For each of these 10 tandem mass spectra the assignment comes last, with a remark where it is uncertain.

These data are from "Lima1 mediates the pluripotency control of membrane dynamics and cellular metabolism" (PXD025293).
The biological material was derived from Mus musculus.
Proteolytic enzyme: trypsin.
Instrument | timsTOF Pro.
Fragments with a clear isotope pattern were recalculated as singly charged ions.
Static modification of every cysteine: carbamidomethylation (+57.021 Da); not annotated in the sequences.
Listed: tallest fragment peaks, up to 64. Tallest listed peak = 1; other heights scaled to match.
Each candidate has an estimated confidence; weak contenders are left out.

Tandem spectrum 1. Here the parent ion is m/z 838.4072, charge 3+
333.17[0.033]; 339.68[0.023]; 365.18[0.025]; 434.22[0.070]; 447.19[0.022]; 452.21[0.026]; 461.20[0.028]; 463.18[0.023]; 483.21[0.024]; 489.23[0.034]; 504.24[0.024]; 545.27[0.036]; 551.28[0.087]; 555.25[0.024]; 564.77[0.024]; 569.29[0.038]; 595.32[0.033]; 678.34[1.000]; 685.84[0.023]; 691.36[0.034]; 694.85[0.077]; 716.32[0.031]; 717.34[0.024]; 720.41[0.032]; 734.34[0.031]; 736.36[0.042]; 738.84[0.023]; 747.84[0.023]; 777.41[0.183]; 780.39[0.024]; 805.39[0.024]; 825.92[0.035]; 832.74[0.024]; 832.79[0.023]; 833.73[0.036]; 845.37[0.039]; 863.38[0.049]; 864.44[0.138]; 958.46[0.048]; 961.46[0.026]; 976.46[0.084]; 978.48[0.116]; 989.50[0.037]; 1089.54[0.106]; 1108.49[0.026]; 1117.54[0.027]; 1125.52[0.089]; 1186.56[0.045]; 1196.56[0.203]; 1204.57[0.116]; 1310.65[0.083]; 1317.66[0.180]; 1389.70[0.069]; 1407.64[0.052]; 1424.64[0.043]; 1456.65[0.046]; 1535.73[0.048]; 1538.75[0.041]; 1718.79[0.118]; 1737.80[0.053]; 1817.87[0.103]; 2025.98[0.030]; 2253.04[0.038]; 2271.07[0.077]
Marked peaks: no ion series assigned
Plausible peptides: no reliable match
Observed mass: 2512.200 Da

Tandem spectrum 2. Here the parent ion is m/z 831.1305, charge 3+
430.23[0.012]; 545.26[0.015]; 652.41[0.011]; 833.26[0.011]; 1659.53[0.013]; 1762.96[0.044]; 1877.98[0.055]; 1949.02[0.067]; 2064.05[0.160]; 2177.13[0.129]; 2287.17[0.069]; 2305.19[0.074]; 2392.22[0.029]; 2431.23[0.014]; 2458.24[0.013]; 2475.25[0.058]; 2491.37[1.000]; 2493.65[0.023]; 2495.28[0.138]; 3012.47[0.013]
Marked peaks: no ion series assigned
Plausible peptides: no confident match
Observed mass: 2490.370 Da

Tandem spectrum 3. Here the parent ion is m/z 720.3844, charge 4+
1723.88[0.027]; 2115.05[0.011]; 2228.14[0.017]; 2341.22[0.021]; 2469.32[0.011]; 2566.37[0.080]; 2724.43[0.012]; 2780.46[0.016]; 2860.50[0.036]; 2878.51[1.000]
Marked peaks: no ion series assigned
Plausible peptides: not identified
Observed mass: 2877.508 Da

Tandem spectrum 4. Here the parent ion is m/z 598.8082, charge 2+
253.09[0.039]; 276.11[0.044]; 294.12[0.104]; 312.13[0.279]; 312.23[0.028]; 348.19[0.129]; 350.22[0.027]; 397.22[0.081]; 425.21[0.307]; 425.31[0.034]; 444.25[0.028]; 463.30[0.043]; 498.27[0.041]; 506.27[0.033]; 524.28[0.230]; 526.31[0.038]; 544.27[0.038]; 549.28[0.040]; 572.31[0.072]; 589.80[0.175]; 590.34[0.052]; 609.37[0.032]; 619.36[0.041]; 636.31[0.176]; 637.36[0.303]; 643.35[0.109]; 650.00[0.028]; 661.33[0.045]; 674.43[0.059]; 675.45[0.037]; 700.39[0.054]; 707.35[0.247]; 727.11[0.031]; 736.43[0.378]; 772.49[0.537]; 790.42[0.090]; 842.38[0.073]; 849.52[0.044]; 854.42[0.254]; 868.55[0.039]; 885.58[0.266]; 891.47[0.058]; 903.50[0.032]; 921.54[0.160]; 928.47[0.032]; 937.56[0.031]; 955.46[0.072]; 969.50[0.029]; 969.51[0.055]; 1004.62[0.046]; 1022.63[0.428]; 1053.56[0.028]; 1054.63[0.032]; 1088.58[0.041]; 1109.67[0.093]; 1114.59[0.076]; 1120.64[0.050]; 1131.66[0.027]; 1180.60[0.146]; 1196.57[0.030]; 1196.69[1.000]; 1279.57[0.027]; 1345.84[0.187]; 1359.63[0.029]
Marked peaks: 854.42 y7; 707.35 y6; 636.31 y5; 589.80 parent-H2O++; 643.35 y6-CH4SO; 790.42 y7-CH4SO; 572.31 y5-CH4SO; 549.28 y4; 544.27 b5-NH3; 903.50 y8-CH4SO
Plausible peptides: {"QTLFASQVM[+15.9949]R": 0.65}
Observed mass: 1195.602 Da

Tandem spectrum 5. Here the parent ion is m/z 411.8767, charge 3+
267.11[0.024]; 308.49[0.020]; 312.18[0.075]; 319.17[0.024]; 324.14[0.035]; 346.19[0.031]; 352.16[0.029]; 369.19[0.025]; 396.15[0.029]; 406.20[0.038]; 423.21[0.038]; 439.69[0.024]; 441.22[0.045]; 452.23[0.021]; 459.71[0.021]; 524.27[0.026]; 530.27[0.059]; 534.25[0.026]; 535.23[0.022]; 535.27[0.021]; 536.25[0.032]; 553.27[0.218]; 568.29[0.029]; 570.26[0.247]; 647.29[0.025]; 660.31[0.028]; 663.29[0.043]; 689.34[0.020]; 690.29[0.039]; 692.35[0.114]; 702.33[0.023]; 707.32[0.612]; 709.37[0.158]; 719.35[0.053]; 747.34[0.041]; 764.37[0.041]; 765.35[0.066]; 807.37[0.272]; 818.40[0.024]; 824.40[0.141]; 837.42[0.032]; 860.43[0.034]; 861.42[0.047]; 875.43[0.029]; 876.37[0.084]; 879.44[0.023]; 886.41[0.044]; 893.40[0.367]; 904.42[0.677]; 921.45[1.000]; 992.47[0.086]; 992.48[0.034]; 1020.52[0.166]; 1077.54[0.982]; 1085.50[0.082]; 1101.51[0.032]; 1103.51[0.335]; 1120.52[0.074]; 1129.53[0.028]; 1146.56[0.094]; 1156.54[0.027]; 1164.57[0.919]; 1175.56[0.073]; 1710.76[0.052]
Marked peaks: 904.42 b7-H2O; 707.32 y5; 893.40 y6; 1103.51 y8-NH3; 570.26 y4; 992.47 y7; 876.37 y6-NH3; 312.18 y2; 1120.52 y8; 441.22 y3; 690.29 y5-NH3; 406.20 parent-NH3+++; 423.21 y3-H2O; 396.15 int. HEE
Plausible peptides: {"IQVWHEEHR": 0.99}
Mods: none
Formula: C55H80N18O15
Theoretical neutral mass: 1232.6051 Da
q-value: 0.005
Protein: Moesin (Msn, P26041)
Position in protein: 172-180
Observed mass: 1232.608 Da
Order taken from the database: H8-R9

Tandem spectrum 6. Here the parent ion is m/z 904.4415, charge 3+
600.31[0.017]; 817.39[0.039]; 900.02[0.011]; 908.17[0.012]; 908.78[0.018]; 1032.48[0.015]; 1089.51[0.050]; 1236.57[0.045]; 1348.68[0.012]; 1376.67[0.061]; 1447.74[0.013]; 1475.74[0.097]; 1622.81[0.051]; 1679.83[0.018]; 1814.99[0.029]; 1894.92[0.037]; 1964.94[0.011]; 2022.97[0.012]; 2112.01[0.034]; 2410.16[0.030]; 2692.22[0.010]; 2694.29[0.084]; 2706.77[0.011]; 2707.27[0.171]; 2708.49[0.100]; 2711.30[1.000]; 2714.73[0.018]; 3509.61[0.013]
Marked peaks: no ion series assigned
Plausible peptides: no reliable match
Observed mass: 2710.303 Da

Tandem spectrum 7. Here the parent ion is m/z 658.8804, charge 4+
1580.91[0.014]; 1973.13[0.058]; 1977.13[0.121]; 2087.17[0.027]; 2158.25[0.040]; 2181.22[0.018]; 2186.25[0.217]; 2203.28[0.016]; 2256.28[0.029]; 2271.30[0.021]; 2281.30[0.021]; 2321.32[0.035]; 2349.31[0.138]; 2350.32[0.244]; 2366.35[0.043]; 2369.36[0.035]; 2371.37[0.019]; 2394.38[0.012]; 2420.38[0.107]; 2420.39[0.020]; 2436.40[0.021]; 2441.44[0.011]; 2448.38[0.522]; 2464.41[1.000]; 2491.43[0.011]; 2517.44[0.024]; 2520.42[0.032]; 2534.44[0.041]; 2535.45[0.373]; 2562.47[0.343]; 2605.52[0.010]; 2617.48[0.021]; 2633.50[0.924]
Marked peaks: no ion series assigned
Plausible peptides: not identified
Observed mass: 2631.492 Da

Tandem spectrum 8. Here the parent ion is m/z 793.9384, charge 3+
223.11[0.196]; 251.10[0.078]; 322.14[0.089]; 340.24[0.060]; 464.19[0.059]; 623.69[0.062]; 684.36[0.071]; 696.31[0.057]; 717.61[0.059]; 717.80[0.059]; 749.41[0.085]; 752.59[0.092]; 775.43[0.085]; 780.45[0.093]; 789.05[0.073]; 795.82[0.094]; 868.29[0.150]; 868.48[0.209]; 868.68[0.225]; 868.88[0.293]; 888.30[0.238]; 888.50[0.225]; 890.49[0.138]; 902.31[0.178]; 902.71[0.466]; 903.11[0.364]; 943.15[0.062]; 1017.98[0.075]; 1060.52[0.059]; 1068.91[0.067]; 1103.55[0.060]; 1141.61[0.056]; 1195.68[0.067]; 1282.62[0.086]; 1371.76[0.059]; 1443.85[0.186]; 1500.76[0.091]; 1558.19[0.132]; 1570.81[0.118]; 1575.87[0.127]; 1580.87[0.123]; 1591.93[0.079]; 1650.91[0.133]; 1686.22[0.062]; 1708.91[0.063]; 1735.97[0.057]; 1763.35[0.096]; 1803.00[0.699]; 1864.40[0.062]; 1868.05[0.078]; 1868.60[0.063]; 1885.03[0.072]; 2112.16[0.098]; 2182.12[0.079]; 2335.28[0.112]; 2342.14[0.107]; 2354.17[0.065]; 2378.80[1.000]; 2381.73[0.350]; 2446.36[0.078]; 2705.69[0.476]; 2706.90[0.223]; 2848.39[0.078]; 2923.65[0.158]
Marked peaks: no ion series assigned
Plausible peptides: unknown
Observed mass: 2378.793 Da

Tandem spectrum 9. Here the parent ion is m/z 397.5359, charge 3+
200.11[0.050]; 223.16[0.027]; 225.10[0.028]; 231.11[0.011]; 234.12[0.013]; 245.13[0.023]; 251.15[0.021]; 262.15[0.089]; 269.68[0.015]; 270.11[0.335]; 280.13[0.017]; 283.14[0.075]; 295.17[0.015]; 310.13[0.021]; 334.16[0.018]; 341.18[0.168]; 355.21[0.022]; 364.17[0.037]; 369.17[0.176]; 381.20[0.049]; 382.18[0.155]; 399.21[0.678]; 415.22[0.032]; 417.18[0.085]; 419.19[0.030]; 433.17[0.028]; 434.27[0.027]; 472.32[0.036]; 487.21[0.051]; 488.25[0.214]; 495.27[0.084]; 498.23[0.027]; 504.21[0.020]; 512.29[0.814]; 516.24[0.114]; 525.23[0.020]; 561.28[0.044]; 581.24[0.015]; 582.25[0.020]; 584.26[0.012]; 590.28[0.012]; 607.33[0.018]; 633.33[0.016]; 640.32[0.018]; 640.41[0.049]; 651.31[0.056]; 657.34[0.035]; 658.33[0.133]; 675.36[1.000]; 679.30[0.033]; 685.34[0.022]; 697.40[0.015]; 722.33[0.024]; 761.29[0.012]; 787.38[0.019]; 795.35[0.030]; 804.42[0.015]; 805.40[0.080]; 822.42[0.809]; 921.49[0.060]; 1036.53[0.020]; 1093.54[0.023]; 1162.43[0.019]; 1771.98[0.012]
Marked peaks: no ion series assigned
Plausible peptides: not identified
Observed mass: 1189.586 Da

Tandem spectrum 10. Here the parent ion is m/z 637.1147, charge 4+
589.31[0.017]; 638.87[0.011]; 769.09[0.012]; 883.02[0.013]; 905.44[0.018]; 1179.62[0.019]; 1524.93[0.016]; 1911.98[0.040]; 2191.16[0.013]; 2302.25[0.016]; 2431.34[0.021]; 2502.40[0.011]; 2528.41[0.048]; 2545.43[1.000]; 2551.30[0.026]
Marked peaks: no ion series assigned
Plausible peptides: unidentified
Observed mass: 2544.430 Da